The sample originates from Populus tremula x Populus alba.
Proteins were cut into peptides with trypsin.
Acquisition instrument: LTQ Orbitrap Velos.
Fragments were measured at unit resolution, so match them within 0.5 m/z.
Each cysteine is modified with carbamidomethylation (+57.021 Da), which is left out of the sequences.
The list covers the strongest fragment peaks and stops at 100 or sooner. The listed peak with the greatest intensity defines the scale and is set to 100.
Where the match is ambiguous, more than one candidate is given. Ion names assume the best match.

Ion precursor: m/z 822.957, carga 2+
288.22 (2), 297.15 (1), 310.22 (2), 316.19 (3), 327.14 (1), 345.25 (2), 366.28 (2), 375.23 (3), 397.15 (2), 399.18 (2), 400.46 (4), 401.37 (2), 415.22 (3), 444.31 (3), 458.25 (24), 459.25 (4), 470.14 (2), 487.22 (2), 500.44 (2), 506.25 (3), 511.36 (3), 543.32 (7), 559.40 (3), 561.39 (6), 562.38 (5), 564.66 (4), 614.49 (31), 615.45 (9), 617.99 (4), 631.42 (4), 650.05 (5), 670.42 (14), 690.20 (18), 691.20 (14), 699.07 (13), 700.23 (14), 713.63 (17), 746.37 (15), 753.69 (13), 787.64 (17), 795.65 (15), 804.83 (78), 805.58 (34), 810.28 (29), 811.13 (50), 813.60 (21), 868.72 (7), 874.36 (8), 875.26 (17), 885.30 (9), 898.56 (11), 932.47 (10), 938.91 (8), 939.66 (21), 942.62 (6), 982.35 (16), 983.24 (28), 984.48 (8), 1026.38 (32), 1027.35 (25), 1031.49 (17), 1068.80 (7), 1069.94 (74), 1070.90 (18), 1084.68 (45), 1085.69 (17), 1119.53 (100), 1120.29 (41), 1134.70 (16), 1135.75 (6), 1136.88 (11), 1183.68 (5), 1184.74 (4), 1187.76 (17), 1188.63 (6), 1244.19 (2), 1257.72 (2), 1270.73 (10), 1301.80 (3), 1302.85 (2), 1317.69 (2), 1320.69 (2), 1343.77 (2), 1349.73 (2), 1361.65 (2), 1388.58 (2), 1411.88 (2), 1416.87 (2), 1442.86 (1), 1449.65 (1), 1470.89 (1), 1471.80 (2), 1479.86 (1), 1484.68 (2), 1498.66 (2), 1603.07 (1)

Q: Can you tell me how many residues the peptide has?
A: It has 16 residues.

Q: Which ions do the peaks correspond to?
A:
- 288.22: y2
- 458.25: y4
- 614.49: y6
- 713.63: y7
- 1084.68: y11
- 1183.68: y12
- 1270.73: y13
- 700.23: y14 2+
- 375.23: b3
- 561.39: b5
- 932.47: b9
- 1031.49: b10
- 1187.76: b12
- 1470.89: b15
- 444.31: b4-H2O
- 543.32: b5-H2O
- 459.25: y4 iso1
- 615.45: y6 iso1
- 1085.69: y11 iso1
- 1184.74: y12 iso1
- 1188.63: b12 iso1

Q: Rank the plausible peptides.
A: FVQSVGDQAVGVGLIR
Certainty: 99%

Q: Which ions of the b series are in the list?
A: b3, b5, b9, b10, b12 and b15.

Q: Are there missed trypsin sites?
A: Missed sites: 0.

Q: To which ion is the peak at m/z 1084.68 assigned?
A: What appears at m/z 1084.68 is y11, namely the last 11 residues (GDQAVGVGLIR), charge 1+.

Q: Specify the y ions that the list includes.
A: y2, y4, y6, y7, y11, y12, y13 and y14.